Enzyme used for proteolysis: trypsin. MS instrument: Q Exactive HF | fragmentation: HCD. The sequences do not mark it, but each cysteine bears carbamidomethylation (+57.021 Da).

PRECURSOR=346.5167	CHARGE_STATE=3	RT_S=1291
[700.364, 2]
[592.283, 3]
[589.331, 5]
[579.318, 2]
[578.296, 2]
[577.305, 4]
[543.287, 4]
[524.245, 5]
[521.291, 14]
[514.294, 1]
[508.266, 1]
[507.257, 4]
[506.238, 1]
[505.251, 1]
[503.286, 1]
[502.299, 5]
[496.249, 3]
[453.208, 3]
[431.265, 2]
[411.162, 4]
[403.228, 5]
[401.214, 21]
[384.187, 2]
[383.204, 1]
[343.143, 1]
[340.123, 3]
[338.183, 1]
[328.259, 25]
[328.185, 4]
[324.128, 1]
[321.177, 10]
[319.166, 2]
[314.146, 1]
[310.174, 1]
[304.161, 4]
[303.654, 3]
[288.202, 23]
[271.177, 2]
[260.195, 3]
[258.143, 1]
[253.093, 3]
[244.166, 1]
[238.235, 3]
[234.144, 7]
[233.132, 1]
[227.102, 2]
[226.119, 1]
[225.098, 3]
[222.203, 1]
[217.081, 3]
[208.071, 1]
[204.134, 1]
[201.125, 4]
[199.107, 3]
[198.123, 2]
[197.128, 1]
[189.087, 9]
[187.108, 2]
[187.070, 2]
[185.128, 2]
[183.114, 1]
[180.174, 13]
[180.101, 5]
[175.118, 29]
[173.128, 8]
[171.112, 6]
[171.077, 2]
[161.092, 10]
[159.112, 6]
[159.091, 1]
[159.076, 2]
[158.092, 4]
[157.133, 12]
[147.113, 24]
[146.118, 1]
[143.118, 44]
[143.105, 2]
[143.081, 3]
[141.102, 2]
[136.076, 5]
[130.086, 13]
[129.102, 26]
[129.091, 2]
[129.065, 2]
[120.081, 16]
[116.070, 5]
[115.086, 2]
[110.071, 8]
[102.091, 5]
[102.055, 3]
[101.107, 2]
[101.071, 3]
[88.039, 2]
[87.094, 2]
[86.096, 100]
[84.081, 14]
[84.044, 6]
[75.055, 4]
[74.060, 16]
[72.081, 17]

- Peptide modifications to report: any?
  No reportable modification.

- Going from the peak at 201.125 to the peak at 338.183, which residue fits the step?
  The gap comes to 137.058. The residue that fits is histidine (H), residue mass 137.059.

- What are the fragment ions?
  Imm-E-H2O 84.044, Imm-L/I 86.096, Imm-D 88.039, Imm-E 102.055, Imm-H 110.071, y_1-NH3 158.092, a_2 173.128, y_1 175.118, b_2-H2O 183.114, b_2 201.125, y_2 304.161, b_6²⁺ 319.166, int(HDA) 324.128, b_3 338.183, int(SHD) 340.123, y_3-H2O 383.204, y_3-NH3 384.187, y_3 401.214, int(SHDA) 411.162, b_4 453.208, a_5 496.249, b_5-H2O 506.238, y_4 514.294, b_5 524.245, y_6 700.364

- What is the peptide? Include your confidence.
  LSHDALPER
Posterior probability: 0.99

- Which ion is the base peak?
  Assignment for m/z 86.096: Imm-L/I, i.e. the immonium ion of leucine or isoleucine.

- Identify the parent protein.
  Alpha-mannosidase 2x (MAN2A2, P49641, Homo sapiens), residues 630 to 638.

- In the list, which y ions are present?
  y1, y2, y3, y4 and y6.